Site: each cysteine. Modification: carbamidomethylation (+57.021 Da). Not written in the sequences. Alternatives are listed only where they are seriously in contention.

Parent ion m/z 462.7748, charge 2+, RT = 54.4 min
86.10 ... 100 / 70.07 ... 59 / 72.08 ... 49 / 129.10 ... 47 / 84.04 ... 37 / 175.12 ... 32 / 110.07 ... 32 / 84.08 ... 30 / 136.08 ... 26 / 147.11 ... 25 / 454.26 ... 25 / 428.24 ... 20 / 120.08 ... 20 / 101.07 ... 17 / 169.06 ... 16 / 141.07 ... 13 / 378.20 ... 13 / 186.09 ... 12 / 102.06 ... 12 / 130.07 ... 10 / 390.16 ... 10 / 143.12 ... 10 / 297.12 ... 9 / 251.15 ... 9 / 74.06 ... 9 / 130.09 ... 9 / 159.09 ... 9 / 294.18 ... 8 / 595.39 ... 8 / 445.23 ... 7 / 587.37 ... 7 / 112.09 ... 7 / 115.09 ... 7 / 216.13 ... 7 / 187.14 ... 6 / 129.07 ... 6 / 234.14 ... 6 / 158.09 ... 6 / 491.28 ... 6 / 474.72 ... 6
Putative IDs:
1) RLAFVYR | 75%
2) another sequence or form | 25%
Assignments:
imm L/I 86.10
imm V 72.08
y1 175.12
imm Y 136.08
precursor-17^2+ 454.26
imm F 120.08
b5^2+ 294.18
b5 587.37
imm R-17 112.09
y1-17 158.09

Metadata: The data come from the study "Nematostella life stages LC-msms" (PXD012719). Species of origin: Nematostella vectensis. Proteolytic enzyme: trypsin. The spectra come from Q Exactive, and fragmentation was by HCD.